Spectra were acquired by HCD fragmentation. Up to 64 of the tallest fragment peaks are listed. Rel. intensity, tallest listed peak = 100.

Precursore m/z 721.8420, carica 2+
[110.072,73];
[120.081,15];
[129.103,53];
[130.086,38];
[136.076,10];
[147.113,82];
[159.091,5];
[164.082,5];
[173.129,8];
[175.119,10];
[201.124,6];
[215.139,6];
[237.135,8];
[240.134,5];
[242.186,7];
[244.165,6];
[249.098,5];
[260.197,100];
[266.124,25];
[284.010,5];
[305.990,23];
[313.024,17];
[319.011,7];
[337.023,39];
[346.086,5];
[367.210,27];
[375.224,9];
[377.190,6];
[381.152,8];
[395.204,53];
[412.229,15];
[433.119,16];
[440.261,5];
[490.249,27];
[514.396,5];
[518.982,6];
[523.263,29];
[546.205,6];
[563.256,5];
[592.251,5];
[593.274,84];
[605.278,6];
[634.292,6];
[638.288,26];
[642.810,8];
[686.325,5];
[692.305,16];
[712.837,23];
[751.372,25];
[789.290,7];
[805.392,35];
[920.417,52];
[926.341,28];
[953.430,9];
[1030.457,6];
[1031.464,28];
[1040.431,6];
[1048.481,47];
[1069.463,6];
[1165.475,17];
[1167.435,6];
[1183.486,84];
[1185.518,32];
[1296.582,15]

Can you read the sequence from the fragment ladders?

Precursor m/z 721.8420, charge 2+, neutral mass 1441.669 Da.

From a start of water plus a proton (19.018), the y ions read from the C-terminal end:
y1 147.113: +128.095 = K
y2 260.197: +113.084 = L/I
y3 375.224: +115.027 = D
y4 490.249: +115.025 = D
y5 605.278: +115.029 = D
y6 692.305: +87.027 = S
y7 805.392: +113.087 = L/I
y8 920.417: +115.025 = D
y9 1048.481: +128.064 = Q
Subtract the last y ion from the whole peptide (MH+): 394.20 = a stretch of undetermined residues

b ions in order from the N-terminus, measured from a proton (1.007):
b? 395.204: +394.197 = a stretch of undetermined residues
b? 523.263: +128.059 = Q
b? 638.288: +115.025 = D
b? 751.372: +113.084 = L/I
b? 953.430: +202.058 = a gap that may be A + M, or D + S (this step gives no order)
b? 1183.486: +230.056 = tentatively D + D
b? 1296.582: +113.096 = L/I
End of the b ladder to MH+ - H2O: 128.08 = K

Putting the steps together: <394.197>QDLSDDDLK. This is not a full sequence. L is written for L/I.

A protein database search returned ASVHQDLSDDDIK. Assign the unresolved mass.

394.197 Da is ASVH, whose residues add up to 394.196.
Peptide mass: 1441.669 Da (calculated).

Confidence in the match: 0.99
Assigned peaks:
- 110.072: Imm-H
- 129.103: y1-H2O
- 130.086: y1-NH3
- 147.113: y1
- 173.129: int(LS-CO)
- 201.124: int(LS)
- 237.135: int(VH)
- 240.134: b3-H2O
- 242.186: y2-H2O
- 260.197: y2
- 266.124: int(HQ)
- 346.086: int(DDD)
- 367.210: a4
- 375.224: y3
- 377.190: b4-H2O
- 381.152: int(HQD)
- 395.204: b4
- 433.119: int(SDDD)
- 490.249: y4
- 523.263: b5
- 592.251: b11(2+)
- 593.274: y10(2+)
- 605.278: y5
- 634.292: y11-NH3(2+)
- 638.288: b6
- 642.810: y11(2+)
- 686.325: y12(2+)
- 692.305: y6
- 712.837: precursor-H2O(2+)
- 751.372: b7
- 805.392: y7
- 920.417: y8
- 953.430: b9
- 1030.457: y9-H2O
- 1031.464: y9-NH3
- 1048.481: y9
- 1165.475: b11-H2O
- 1183.486: b11
- 1296.582: b12